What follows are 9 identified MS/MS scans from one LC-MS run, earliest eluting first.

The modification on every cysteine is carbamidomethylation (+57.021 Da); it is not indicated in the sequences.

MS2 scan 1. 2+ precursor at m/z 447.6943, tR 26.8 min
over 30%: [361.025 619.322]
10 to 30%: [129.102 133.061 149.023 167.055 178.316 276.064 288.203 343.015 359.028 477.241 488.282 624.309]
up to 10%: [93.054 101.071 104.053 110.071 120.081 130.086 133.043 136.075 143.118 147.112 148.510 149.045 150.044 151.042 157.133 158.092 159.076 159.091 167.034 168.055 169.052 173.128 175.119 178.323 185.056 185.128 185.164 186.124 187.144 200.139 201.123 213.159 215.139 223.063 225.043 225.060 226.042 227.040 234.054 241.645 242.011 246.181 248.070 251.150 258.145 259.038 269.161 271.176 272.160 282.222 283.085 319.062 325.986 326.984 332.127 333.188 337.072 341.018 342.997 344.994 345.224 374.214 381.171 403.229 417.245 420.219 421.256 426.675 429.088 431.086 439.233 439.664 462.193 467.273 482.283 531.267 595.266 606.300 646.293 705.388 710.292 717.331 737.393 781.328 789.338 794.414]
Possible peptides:
1. DCMAEIR 0.99
Cleavages seen: 5 of 6
Peaks accounted for: 104.053 -> imm M, 133.043 -> imm C(cam), 158.092 -> y1-NH3, 175.119 -> y1, 248.070 -> a2, 271.176 -> y2-NH3, 276.064 -> b2, 288.203 -> y2, 381.171 -> y6-H2O++, 417.245 -> y3, 488.282 -> y4, 619.322 -> y5

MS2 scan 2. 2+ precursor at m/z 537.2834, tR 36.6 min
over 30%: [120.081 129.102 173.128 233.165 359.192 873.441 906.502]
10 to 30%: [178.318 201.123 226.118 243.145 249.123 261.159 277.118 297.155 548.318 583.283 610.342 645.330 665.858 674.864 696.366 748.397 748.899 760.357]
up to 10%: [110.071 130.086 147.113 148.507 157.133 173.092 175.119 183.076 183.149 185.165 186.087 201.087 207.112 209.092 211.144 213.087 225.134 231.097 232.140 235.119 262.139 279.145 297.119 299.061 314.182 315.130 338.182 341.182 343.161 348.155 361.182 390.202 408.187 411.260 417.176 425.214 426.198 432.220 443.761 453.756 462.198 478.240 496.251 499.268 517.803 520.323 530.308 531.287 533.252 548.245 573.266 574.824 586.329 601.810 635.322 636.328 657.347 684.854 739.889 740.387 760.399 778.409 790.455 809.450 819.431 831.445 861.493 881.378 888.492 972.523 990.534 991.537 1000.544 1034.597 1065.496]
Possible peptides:
1. TVIDNVAEGR 0.99
Cleavages seen: 8 of 9
Peaks accounted for: 173.128 -> a2, 175.119 -> y1, 201.123 -> b2, 232.140 -> y2, 361.182 -> y3, 432.220 -> y4, 478.240 -> y9-NH3++, 531.287 -> y5, 645.330 -> y6, 760.357 -> y7, 873.441 -> y8
Likely also present: IFEANKPLLSHPDK, 3+, precursor 536.96. Ions: 147.113 -> y1, 261.159 -> b2, 262.139 -> y2, 359.192 -> y3, 390.202 -> b3, 496.251 -> y4, 583.283 -> y5, 696.366 -> y6, 809.450 -> y7, 906.502 -> y8, 1034.597 -> y9

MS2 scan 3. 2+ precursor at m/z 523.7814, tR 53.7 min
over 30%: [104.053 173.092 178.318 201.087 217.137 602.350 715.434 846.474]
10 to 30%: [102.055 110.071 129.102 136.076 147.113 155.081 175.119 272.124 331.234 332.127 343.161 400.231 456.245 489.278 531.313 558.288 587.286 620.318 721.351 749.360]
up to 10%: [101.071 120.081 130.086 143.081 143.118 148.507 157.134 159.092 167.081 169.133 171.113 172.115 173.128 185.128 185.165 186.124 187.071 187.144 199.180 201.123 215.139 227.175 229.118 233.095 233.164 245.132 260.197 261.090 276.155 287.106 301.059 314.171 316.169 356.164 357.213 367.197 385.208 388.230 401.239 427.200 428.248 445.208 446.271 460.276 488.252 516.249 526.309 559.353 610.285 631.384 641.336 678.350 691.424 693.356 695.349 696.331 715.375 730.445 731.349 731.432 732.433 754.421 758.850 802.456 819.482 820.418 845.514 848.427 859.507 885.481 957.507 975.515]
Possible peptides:
1. AEMLAAEALK 0.99
Cleavages seen: 9 of 9
Peaks accounted for: 102.055 -> imm E, 104.053 -> imm M, 129.102 -> y1-H2O, 130.086 -> y1-NH3, 143.081 -> int AA, 147.113 -> y1, 157.134 -> int LA-CO, 173.092 -> a2, 185.128 -> int LA, 201.087 -> b2, 217.137 -> int ML-CO, 233.095 -> int EM-CO, 245.132 -> int ML, 260.197 -> y2, 261.090 -> int EM, 272.124 -> int AAE, 314.171 -> int EAL, 316.169 -> int MLA, 331.234 -> y3, 332.127 -> b3, 343.161 -> int AAEA, 385.208 -> int LAAE, 427.200 -> b4-H2O, 445.208 -> b4, 460.276 -> y4, 488.252 -> a5, 516.249 -> b5, 531.313 -> y5, 587.286 -> b6, 602.350 -> y6, 715.434 -> y7, 846.474 -> y8, 957.507 -> y9-H2O, 975.515 -> y9

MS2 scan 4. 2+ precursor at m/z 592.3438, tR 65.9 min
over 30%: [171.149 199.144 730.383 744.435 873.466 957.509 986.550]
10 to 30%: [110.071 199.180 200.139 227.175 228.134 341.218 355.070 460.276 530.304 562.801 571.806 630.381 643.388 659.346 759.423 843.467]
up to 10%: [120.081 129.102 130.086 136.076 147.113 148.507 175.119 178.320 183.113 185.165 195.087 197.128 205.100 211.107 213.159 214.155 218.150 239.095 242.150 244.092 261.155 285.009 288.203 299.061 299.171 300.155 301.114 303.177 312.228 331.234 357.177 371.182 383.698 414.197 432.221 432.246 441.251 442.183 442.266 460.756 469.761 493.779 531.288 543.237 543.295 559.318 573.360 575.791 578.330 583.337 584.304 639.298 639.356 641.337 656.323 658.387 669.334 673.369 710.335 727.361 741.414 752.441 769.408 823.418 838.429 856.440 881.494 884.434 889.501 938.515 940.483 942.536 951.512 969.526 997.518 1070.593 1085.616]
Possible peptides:
1. LLNLAQVEQR 0.99
Cleavages seen: 9 of 9
Peaks accounted for: 175.119 -> y1, 199.180 -> a2, 227.175 -> b2, 299.171 -> int NLA, 303.177 -> y2, 341.218 -> b3, 357.177 -> int QVE, 432.221 -> y3, 531.288 -> y4, 583.337 -> prec-H2O++, 641.337 -> y5-H2O, 659.346 -> y5, 730.383 -> y6, 843.467 -> y7, 940.483 -> y8-NH3, 957.509 -> y8, 1070.593 -> y9
Likely also present: VVINEGIELAK, 2+, precursor 592.85. Ions: 147.113 -> y1, 199.144 -> b2, 218.150 -> y2, 312.228 -> b3, 331.234 -> y3, 460.276 -> y4, 573.360 -> y5, 630.381 -> y6, 759.423 -> y7, 873.466 -> y8, 986.550 -> y9, 1085.616 -> y10

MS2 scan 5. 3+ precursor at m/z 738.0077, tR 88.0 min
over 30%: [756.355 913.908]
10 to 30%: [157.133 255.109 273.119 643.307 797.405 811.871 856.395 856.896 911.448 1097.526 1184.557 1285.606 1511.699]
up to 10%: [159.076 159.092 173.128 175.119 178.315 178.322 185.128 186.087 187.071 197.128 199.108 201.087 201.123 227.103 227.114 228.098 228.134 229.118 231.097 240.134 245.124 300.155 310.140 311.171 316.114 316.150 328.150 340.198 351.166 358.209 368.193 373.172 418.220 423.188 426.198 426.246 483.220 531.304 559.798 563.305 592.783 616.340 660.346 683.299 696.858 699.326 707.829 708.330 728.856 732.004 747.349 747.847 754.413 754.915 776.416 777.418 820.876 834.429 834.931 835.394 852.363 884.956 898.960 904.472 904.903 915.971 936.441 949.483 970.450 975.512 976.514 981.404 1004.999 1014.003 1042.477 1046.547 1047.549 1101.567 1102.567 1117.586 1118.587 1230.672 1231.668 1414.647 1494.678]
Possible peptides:
1. GAGSIDAEPETSWNHELGWR 0.99
Cleavages seen: 17 of 19
Peaks accounted for: 159.076 -> int DA-CO, 159.092 -> imm W, 173.128 -> int SI-CO, 175.119 -> y1, 186.087 -> b3, 187.071 -> int DA, 199.108 -> int EP-CO, 201.087 -> int AE, 201.123 -> int SI, 227.103 -> int EP, 229.118 -> int ID, 231.097 -> int ET, 245.124 -> a4, 255.109 -> b4-H2O, 273.119 -> b4, 300.155 -> int IDA, 310.140 -> int PET-H2O, 316.114 -> int DAE, 316.150 -> int SID, 328.150 -> int PET, 368.193 -> b5-H2O, 373.172 -> int GSID, 418.220 -> y3, 483.220 -> b6-H2O, 531.304 -> y4, 592.783 -> y9++, 643.307 -> y10++, 660.346 -> y5, 683.299 -> b8-H2O, 707.829 -> y11++, 708.330 -> y11++ iso1, 732.004 -> prec-H2O+++, 747.349 -> y12-H2O++, 747.847 -> y12-NH3++, 756.355 -> y12++, 797.405 -> y6, 811.871 -> y13-H2O++, 820.876 -> y13++, 856.395 -> y14++, 856.896 -> y14++ iso1, 904.903 -> y15-H2O++, 911.448 -> y7, 913.908 -> y15++, 970.450 -> y16++, 1042.477 -> y18++, 1097.526 -> y8, 1184.557 -> y9, 1285.606 -> y10, 1414.647 -> y11, 1494.678 -> y12-NH3, 1511.699 -> y12
Likely also present: AIETQCYLLAAAQGGVHPGPR, 3+, precursor 737.05. Ions: 185.128 -> b2, 426.246 -> y4, 563.305 -> y5, 776.416 -> y8, 904.472 -> y9, 975.512 -> y10, 1046.547 -> y11, 1117.586 -> y12, 1230.672 -> y13

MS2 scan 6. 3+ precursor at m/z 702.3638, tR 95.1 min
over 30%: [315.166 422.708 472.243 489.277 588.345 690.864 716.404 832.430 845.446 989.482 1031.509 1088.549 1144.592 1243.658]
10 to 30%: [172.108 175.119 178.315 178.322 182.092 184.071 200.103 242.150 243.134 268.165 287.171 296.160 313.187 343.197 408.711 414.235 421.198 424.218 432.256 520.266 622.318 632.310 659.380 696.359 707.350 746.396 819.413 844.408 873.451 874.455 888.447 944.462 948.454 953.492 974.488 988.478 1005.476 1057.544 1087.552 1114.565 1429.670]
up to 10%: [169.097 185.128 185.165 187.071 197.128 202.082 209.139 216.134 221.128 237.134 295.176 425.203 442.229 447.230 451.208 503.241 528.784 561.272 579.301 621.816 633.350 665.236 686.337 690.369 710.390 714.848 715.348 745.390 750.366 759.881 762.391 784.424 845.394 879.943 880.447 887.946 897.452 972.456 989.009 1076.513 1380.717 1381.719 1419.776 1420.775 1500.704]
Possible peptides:
1. QALEPWHVLGEEGAVGGTVR 0.99
Cleavages seen: 16 of 19
Peaks accounted for: 172.108 -> a2, 175.119 -> y1, 182.092 -> b2-H2O, 185.128 -> int AL, 187.071 -> int GE, 200.103 -> b2, 209.139 -> int HV-CO, 237.134 -> int HV, 243.134 -> int LE, 295.176 -> b3-H2O, 296.160 -> b3-NH3, 313.187 -> b3, 315.166 -> int VGGT, 414.235 -> a4, 421.198 -> int PWH, 422.708 -> b7-H2O++, 424.218 -> b4-H2O, 425.203 -> b4-NH3, 432.256 -> y4, 442.229 -> b4, 489.277 -> y5, 520.266 -> int PWHV, 528.784 -> b9-H2O++, 588.345 -> y6, 621.816 -> b11-H2O++, 622.318 -> b11-H2O++ iso1, 633.350 -> int PWHVL, 659.380 -> y7, 686.337 -> b12-H2O++, 690.369 -> int PWHVLG, 690.864 -> y14++, 696.359 -> prec-H2O+++, 707.350 -> b6-H2O, 714.848 -> b13-H2O++, 715.348 -> b13-H2O++ iso1, 716.404 -> y8, 750.366 -> b14-H2O++, 832.430 -> y16++, 844.408 -> b7-H2O, 845.394 -> b7-NH3, 845.446 -> y9, 887.946 -> y17-H2O++, 888.447 -> y17-H2O++ iso1, 944.462 -> b8-NH3, 953.492 -> y18++, 974.488 -> y10, 989.009 -> y19++, 1031.509 -> y11, 1057.544 -> b9-NH3, 1114.565 -> b10-NH3, 1144.592 -> y12, 1243.658 -> y13, 1380.717 -> y14, 1381.719 -> y14 iso1, 1429.670 -> b13-NH3, 1500.704 -> b14-NH3

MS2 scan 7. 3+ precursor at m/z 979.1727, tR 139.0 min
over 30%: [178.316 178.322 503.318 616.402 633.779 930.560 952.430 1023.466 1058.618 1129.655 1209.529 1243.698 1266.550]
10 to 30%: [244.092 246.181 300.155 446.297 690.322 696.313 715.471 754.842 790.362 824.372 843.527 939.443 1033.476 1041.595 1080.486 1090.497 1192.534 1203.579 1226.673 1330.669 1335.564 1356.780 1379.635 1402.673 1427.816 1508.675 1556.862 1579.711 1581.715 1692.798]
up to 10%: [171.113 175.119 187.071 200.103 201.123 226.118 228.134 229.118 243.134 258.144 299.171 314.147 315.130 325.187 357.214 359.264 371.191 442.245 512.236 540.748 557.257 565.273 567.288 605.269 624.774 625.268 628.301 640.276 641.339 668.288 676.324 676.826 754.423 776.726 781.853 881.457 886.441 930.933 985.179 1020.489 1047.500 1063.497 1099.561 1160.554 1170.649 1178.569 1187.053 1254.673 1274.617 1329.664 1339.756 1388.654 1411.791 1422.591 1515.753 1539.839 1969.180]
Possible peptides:
1. DLAQHMQQAGEGIEALNAQSQVIGSIVK 0.99
Cleavages seen: 24 of 27
Peaks accounted for: 171.113 -> int GI, 187.071 -> int GE, 200.103 -> int AQ, 201.123 -> a2, 228.134 -> int LN, 229.118 -> b2, 243.134 -> int IE, 244.092 -> int GEG, 246.181 -> y2, 258.144 -> int IGS, 299.171 -> int ALN, 300.155 -> b3, 314.147 -> int NAQ, 315.130 -> int AGEG, 357.214 -> int VIGS, 359.264 -> y3, 371.191 -> int GIEA, 446.297 -> y4, 503.318 -> y5, 512.236 -> b9++, 540.748 -> b10++, 565.273 -> b5, 605.269 -> b11++, 616.402 -> y6, 624.774 -> b12-H2O++, 625.268 -> b12-NH3++, 633.779 -> b12++, 690.322 -> b13++, 696.313 -> b6, 715.471 -> y7, 754.842 -> b14++, 781.853 -> b15-NH3++, 790.362 -> b15++, 824.372 -> b7, 843.527 -> y8, 930.560 -> y9, 930.933 -> b18-NH3++, 939.443 -> b18++, 952.430 -> b8, 1023.466 -> b9, 1041.595 -> y10-NH3, 1058.618 -> y10, 1080.486 -> b10, 1129.655 -> y11, 1160.554 -> b22++, 1209.529 -> b11, 1226.673 -> y12-NH3, 1243.698 -> y12, 1266.550 -> b12, 1339.756 -> y13-NH3, 1356.780 -> y13, 1379.635 -> b13, 1427.816 -> y14, 1508.675 -> b14, 1539.839 -> y15-NH3, 1556.862 -> y15, 1579.711 -> b15, 1692.798 -> b16

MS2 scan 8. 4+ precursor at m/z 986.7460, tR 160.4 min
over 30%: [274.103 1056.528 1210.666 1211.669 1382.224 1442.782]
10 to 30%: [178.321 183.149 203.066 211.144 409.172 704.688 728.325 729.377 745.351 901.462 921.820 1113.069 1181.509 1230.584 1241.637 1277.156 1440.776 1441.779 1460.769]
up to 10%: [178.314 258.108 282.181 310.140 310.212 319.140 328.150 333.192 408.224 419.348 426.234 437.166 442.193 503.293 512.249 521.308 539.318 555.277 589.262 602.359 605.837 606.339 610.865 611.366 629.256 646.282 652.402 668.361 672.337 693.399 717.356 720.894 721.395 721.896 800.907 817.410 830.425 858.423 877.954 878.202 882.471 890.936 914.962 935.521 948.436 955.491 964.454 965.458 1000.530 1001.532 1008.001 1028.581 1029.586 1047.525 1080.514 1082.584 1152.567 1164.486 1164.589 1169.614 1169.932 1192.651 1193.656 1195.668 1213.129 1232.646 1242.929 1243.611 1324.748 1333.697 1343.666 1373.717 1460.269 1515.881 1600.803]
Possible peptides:
1. SDAYPTENFGVPLAGSLIPWIDKELPNGQSREEWK 0.99
Cleavages seen: 19 of 34
Peaks accounted for: 183.149 -> int PL-CO, 203.066 -> b2, 211.144 -> int PL, 274.103 -> b3, 282.181 -> int PLA, 310.140 -> int PTE-H2O, 310.212 -> int VPL, 319.140 -> int NFG, 328.150 -> int PTE, 333.192 -> y2, 409.172 -> a4, 426.234 -> int PLAGS, 437.166 -> b4, 442.193 -> int PTEN, 512.249 -> int PWID, 539.318 -> int PLAGSL, 589.262 -> int PTENF, 646.282 -> int PTENFG, 672.337 -> y11++, 704.688 -> y17+++, 800.907 -> y13++, 858.423 -> y14++, 914.962 -> y15++, 921.820 -> y24+++, 1008.001 -> y16++, 1047.525 -> y17-H2O++, 1056.528 -> y17++, 1113.069 -> y18++, 1164.486 -> b11-NH3, 1169.614 -> y19++, 1169.932 -> y31+++, 1181.509 -> b11, 1213.129 -> y20++, 1230.584 -> y10, 1241.637 -> y21++, 1277.156 -> y22++, 1333.697 -> y23++, 1343.666 -> y11, 1373.717 -> y24-NH3++, 1382.224 -> y24++, 1460.269 -> y26++, 1460.769 -> y26++ iso1, 1600.803 -> y13
Likely also present: FINTMTQQPTVEQLIPLVATPDQELK, 3+, precursor 985.53. Ions: 729.377 -> y6, 830.425 -> y7, 901.462 -> y8, 964.454 -> b8, 1000.530 -> y9, 1210.666 -> y11

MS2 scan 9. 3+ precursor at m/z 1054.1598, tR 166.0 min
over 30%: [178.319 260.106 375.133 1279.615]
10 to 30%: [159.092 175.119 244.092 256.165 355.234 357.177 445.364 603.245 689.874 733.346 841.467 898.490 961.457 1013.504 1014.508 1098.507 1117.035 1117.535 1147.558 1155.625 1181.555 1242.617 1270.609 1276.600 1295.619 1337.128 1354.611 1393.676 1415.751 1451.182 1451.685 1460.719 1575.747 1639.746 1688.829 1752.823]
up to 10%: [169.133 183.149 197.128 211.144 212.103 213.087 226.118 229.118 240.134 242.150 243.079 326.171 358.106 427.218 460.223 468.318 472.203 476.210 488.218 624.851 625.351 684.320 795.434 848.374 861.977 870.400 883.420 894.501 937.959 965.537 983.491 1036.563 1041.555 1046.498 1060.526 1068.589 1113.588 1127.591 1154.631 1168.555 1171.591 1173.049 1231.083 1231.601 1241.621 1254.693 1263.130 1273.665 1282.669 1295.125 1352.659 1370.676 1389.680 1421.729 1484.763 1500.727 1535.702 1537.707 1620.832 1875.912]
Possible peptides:
1. MQDLDPVETQEWLDALESVLDKEGEDR 0.99
Cleavages seen: 20 of 26
Peaks accounted for: 159.092 -> imm W, 169.133 -> int PV-CO, 175.119 -> y1, 197.128 -> int PV, 213.087 -> int DP, 229.118 -> int DL, 243.079 -> b2-NH3, 244.092 -> int QD, 260.106 -> b2, 326.171 -> int LDP, 357.177 -> int QDL, 358.106 -> b3-NH3, 375.133 -> b3, 427.218 -> int PVET, 460.223 -> a4, 472.203 -> int QDLD, 476.210 -> y4, 488.218 -> b4, 603.245 -> b5, 684.320 -> int PVETQE, 733.346 -> y6, 848.374 -> y7, 937.959 -> y16++, 961.457 -> y8, 1060.526 -> y9, 1117.035 -> y19++, 1117.535 -> y19++ iso1, 1147.558 -> y10, 1173.049 -> y20-NH3++, 1181.555 -> y20++, 1231.083 -> y21++, 1270.609 -> y22-H2O++, 1276.600 -> y11, 1279.615 -> y22++, 1337.128 -> y23++, 1389.680 -> y12, 1393.676 -> y24++, 1451.182 -> y25++, 1451.685 -> y25++ iso1, 1460.719 -> y13, 1575.747 -> y14, 1688.829 -> y15

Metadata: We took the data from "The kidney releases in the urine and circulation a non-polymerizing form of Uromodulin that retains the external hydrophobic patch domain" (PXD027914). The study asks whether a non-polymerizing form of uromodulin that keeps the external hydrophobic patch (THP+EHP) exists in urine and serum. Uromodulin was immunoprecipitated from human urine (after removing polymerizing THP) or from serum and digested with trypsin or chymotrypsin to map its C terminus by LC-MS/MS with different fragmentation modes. Conditions of this sample: organism: Homo sapiens; method: Orbitrap Fusion Lumos, trypsin digest, EThcD. Protease for the digest: trypsin. The peptide ions were fragmented by HCD.